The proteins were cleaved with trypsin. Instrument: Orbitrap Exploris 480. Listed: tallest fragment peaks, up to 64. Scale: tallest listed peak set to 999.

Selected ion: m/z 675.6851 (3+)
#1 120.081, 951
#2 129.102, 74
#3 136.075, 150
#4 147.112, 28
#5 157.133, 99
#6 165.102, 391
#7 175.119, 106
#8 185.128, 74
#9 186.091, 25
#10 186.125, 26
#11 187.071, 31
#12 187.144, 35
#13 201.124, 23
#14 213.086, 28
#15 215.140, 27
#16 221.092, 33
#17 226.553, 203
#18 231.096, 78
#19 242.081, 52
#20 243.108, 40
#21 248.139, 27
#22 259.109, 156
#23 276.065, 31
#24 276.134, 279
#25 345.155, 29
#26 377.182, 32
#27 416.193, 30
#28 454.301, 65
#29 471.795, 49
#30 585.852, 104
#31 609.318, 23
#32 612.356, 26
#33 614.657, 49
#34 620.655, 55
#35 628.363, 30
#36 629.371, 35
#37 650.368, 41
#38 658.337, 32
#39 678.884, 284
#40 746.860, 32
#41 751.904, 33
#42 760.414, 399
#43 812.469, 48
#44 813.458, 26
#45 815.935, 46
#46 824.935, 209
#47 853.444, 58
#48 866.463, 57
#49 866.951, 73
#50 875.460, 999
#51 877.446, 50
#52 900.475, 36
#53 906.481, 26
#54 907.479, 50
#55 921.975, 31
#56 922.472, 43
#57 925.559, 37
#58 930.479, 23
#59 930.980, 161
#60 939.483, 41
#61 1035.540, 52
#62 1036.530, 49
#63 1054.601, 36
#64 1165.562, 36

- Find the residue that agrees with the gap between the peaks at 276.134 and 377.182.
  Peak-to-peak difference 101.048; matches threonine (T), residue mass 101.048.

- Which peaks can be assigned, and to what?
  175.119 -> y1 +R, 471.795 -> y8++, 585.852 -> y10++ +VE, 650.368 -> y11++ +E, 678.884 -> y12++ +G, 760.414 -> y13++ +Y, 824.935 -> y14++ +E, 875.460 -> y15++ +T, 939.483 -> y16++ +Q, 276.134 -> b2 +FQ, 377.182 -> b3 +T, 612.356 -> y5-NH3, 812.469 -> y7-NH3, 925.559 -> y8-NH3, 1054.601 -> y9-NH3, 751.904 -> y13-NH3++, 815.935 -> y14-H2O++, 866.463 -> y15-H2O++, 866.951 -> y15-NH3++, 930.479 -> y16-H2O++, 930.980 -> y16-NH3++, 259.109 -> b2-NH3, 248.139 -> a2, 157.133 -> int AI-CO, 185.128 -> int AI, 187.071 -> int GE, 187.144 -> int IT-CO, 201.124 -> int TV, 213.086 -> int TE-H2O, 215.140 -> int IT, 221.092 -> int YG, 231.096 -> int TE, 120.081 -> imm. F, 136.075 -> imm. Y

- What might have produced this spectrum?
  FQTEYGEVEITVNAIRR
Certainty: firm
Next best: none

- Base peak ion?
  What appears at m/z 875.460 is y15++, namely the last 15 residues (TEYGEVEITVNAIRR), charge 2+.

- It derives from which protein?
  Asp23/Gls24 family envelope stress response protein (Ferpe_0054, H9U9M3), residues 3 to 19.

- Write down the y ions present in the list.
  y1, y8, y10, y11, y12, y13, y14, y15 and y16.